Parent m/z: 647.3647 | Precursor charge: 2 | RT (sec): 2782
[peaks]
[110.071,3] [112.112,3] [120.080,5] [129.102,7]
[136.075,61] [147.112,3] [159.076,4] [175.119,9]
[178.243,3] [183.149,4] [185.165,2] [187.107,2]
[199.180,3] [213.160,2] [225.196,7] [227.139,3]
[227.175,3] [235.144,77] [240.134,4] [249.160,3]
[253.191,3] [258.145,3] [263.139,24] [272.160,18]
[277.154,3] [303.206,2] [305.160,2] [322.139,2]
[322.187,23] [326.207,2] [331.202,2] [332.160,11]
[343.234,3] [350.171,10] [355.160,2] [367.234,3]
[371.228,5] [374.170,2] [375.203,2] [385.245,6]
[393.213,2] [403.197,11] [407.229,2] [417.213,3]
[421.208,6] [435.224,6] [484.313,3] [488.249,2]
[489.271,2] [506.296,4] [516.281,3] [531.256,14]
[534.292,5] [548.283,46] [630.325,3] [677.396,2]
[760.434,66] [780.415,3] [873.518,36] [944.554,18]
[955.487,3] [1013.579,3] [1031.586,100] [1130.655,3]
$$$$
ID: YVSALIVPEFR
Match confidence: 99%
Formula: C62H96N14O16 | Theoretical neutral mass: 1292.7129 Da | Error: +1.5 ppm | Share of listed intensity explained: 88% | Backbone bonds with an ion: 8 of 10 | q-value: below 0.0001 | Measured neutral mass: 1292.715 Da | Order not shown by the fragments: I6-V7, P8-E9
Ion assignments: 120.080 is immonium F | 136.075 is immonium Y | 159.076 is internal SA | 175.119 is y1 | 185.165 is internal IV-CO | 187.107 is internal VS | 199.180 is internal LI-CO | 213.160 is internal IV | 227.175 is internal LI | 235.144 is a2 | 240.134 is internal VSA-H2O | 258.145 is internal VSA | 263.139 is b2 | 272.160 is internal SAL | 305.160 is y2-NH3 | 322.187 is y2 | 332.160 is b3-H2O | 350.171 is b3 | 371.228 is internal VSAL | 374.170 is internal PEF | 385.245 is internal SALI | 393.213 is a4 | 403.197 is b4-H2O | 421.208 is b4 | 506.296 is a5 | 516.281 is b5-H2O | 531.256 is y4-NH3 | 534.292 is b5 | 548.283 is y4 | 630.325 is y5-NH3 | 760.434 is y6 | 873.518 is y7 | 944.554 is y8 | 1013.579 is y9-H2O | 1031.586 is y9 | 1130.655 is y10

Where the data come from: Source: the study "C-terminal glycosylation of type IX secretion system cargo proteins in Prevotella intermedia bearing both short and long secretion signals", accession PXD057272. The biological material was derived from Prevotella intermedia ATCC 25611 = DSM 20706. Conditions of this sample: strain: ATCC 25611; medium: brain-heart infusion and tryptic soy broth with hemin, vitamin K and cysteine; time: 24 h growth. Digestion: trypsin. Mass spectrometer used: Orbitrap Fusion Lumos.